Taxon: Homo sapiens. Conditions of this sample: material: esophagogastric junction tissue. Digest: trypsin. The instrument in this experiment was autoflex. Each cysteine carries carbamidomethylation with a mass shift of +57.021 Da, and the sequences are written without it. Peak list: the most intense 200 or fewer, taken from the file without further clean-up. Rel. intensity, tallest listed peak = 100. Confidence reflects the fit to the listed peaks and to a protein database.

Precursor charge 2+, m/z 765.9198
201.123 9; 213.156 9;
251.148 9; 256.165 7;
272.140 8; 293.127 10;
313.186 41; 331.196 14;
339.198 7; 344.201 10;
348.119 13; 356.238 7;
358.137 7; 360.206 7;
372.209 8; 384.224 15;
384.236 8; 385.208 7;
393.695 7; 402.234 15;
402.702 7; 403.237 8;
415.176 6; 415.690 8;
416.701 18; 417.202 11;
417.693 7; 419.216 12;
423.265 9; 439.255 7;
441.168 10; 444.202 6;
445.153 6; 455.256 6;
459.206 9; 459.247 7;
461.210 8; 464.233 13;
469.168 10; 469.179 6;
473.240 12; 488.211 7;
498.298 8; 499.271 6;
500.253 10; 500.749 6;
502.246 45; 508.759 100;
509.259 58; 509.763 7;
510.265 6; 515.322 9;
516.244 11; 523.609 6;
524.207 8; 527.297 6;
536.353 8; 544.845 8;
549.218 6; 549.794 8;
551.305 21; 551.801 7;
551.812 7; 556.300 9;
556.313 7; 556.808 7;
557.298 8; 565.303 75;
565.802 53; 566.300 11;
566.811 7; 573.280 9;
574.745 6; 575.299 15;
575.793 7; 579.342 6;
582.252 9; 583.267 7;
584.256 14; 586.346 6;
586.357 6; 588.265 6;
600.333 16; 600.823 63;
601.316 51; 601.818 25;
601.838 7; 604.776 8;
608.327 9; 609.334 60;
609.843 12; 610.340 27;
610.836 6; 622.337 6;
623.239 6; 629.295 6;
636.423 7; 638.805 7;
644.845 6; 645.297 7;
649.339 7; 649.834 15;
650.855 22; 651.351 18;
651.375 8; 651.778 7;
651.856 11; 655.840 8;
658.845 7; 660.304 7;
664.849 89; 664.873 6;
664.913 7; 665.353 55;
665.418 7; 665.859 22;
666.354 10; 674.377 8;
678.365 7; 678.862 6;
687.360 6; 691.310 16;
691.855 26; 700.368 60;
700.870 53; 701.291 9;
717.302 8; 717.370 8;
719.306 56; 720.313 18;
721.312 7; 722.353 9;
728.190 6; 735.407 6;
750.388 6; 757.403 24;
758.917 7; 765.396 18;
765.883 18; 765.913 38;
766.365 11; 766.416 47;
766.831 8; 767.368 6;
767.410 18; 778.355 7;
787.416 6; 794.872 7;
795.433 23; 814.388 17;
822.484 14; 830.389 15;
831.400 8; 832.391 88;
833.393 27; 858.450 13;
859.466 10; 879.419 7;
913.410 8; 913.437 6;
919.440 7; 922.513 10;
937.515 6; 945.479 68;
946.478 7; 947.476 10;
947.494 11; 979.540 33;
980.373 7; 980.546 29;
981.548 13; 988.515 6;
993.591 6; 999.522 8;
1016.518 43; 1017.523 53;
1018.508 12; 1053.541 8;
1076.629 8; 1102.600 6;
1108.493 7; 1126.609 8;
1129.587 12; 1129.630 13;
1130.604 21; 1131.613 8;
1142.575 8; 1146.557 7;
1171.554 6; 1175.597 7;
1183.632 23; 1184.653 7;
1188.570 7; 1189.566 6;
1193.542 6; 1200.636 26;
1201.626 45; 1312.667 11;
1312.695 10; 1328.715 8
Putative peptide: ESDHIHIIALAQAL
How sure: 0.99
Modifications: none | Elemental formula: C68H111N19O21 | Theoretical neutral mass: 1529.8202 Da | Precursor error: +3.2 ppm | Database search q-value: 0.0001 | Protein: Ubiquitin thioesterase OTUB1 (OTUB1, Q96FW1) | Position in protein: 214-227 | Protein's organism: Homo sapiens | Observed mass: 1529.825 Da
Peak assignments:
b9++: 508.759
b12++: 664.849
b7: 832.391
b10++: 565.303
b8: 945.479
b11++: 600.823
b13++: 700.368
b9++ M+1: 509.259
b6: 719.306
b12++ M+1: 665.353
b13++ M+1: 700.870
b9 M+1: 1017.523
b10++ M+1: 565.802
precursor++ M+1: 766.416
b9: 1016.518
y3-H2O: 313.186
precursor++: 765.913
b7 M+1: 833.393
b11: 1200.636
b13-NH3++: 691.855
precursor-NH3++: 757.403
b12++ M+2: 665.859
b6 M+1: 720.313
b7++: 416.701
b7-H2O: 814.388
a6: 691.310
y4: 402.234
y4-H2O: 384.224
y3: 331.196
b8-H2O++: 464.233
b10: 1129.587
b8++: 473.240
b7++ M+1: 417.202
b10++ M+2: 566.300
b4: 469.168
b10-H2O++: 556.300
int(HI): 251.148
b6-H2O: 701.291
b5: 582.252
y5: 515.322
b12: 1328.715
y4 M+1: 403.237
b12-H2O++: 655.840
y5-NH3: 498.298
b9++ M+2: 509.763
int(ALA): 256.165
b6 M+2: 721.312
y4-NH3: 385.208
b8 M+1: 946.478
b9++ M+3: 510.265
a9: 988.515
y6: 586.357